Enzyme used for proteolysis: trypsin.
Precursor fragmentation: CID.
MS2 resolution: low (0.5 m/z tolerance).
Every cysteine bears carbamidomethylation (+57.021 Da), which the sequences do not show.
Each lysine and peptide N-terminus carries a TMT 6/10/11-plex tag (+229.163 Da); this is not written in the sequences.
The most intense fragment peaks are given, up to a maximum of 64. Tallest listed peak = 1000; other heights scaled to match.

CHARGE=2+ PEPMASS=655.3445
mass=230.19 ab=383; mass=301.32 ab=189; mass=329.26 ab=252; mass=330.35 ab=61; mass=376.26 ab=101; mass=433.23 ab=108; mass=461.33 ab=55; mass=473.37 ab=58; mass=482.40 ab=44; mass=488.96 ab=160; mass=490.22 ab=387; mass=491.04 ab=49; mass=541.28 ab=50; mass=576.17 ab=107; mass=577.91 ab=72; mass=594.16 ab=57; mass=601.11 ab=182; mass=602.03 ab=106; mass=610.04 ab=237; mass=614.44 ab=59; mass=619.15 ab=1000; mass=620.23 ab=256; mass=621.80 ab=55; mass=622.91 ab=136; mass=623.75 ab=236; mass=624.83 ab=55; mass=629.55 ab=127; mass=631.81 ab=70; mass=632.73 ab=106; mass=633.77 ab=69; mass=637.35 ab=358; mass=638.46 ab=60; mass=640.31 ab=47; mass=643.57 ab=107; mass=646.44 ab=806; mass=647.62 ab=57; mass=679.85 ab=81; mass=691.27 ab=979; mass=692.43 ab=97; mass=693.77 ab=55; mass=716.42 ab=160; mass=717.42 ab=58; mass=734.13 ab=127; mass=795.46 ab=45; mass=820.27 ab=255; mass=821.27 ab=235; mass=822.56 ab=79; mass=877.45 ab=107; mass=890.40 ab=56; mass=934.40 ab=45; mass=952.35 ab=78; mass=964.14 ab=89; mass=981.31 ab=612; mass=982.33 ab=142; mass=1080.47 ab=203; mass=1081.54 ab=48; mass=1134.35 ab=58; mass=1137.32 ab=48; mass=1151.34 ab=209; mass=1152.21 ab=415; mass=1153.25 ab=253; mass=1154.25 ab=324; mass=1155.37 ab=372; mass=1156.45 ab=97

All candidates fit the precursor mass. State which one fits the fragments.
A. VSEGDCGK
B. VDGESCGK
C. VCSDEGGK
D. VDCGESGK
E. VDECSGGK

Selected: C, VCSDEGGK. The counts of b and y ions that match are 9 for A, 8 for B, 14 for C, 7 for D and 9 for E.

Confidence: 0.99
Peaks accounted for: 329.26 [b1], 376.26 [y1], 433.23 [y2], 490.22 [y3], 491.04 [y3 isotope], 576.17 [b3], 619.15 [y4], 620.23 [y4 isotope], 646.44 [prec-H2O²⁺], 691.27 [b4], 692.43 [b4 isotope], 734.13 [y5], 820.27 [b5], 821.27 [y6], 934.40 [b7], 981.31 [y7], 982.33 [y7 isotope]